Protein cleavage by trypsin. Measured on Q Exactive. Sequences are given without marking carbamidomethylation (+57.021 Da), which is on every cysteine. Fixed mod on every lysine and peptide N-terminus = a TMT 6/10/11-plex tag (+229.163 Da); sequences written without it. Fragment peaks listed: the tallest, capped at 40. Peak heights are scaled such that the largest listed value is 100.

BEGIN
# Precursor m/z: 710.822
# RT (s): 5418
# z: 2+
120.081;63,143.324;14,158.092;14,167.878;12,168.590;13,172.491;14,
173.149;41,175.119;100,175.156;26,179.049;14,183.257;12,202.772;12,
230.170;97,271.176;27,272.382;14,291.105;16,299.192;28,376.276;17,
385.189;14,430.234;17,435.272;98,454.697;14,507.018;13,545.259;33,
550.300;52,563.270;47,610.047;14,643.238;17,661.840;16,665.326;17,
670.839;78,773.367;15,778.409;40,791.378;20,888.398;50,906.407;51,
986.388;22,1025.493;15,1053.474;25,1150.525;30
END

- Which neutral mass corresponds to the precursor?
  Neutral mass: 1419.629 Da; formula: (m/z − 1.00728) × 2.

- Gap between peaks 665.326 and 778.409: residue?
  That is a gap of 113.083, so it matches leucine or isoleucine (L/I) (residue mass 113.084).

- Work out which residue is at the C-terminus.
  Arginine [R].

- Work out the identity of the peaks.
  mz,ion
175.119,y1
435.272,y3
550.300,y4
665.326,y5
778.409,y6
643.238,b3
158.092,y1-NH3
271.176,y2-NH3
430.234,b2-H3PO4
545.259,b3-H3PO4
773.367,b5-H3PO4
888.398,b6-H3PO4
661.840,parent-H3PO4 2+
120.081,imm F
230.170,tag ion

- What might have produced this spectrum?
  S[Phospho]MDIDDFIR
Confidence: high
Next best: nothing close

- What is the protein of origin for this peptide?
  Dimethyladenosine transferase (DIMT1, Q9UNQ2), residues 292 to 300.

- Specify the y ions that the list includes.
  y1, y3, y4, y5 and y6.